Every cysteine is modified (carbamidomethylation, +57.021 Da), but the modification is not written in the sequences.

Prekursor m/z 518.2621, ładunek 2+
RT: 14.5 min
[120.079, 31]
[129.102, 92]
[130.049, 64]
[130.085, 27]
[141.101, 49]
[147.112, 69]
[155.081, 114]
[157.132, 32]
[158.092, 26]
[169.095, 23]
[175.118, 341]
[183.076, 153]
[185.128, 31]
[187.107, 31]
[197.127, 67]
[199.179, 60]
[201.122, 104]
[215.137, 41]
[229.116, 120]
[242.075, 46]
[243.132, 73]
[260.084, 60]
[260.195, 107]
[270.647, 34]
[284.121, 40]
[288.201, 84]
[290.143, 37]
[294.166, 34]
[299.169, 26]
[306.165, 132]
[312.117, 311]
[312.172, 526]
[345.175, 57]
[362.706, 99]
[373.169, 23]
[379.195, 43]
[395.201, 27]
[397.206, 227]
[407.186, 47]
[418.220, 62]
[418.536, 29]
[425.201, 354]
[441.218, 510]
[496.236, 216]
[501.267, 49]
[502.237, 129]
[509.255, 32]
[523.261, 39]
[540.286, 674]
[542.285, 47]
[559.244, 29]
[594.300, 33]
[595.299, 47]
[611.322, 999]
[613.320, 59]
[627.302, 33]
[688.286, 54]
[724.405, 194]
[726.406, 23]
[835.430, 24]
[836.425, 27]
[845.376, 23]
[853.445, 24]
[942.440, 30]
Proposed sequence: [-18.0106]-EAELAVEHR
Est. probability: 0.75
Close rivals: none found
Measured neutral mass: 1034.510 Da
Interpreted peaks: a2 = 155.081; internal-LA-CO = 157.132; y1-NH3 = 158.092; y1 = 175.118; b2 = 183.076; internal-LA = 185.128; internal-VE-CO = 201.122; internal-EL-CO = 215.137; internal-VE = 229.116; internal-EL = 243.132; y4^2 = 270.647; a3 = 284.121; y2-H2O = 294.166; y5^2 = 306.165; b3 = 312.117; y2 = 312.172; y6^2 = 362.706; a4 = 397.206; b4-H2O = 407.186; y7-H2O^2 = 418.220; b4 = 425.201; y3 = 441.218; b5 = 496.236; parent-H2O^2 = 509.255; y4-NH3 = 523.261; y4 = 540.286; y5-NH3 = 594.300; b6 = 595.299; y5 = 611.322; y6 = 724.405; y7-H2O = 835.430; y7-NH3 = 836.425; y7 = 853.445

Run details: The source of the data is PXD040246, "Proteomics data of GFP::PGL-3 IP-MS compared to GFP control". The material is from Caenorhabditis elegans. Sample conditions: material: embryos; treatment: heat stress (26 °C); extract: GFP-Trap immunoprecipitation. The peptides result from digestion with trypsin. Fragmentation: HCD; instrument: Orbitrap Exploris 480.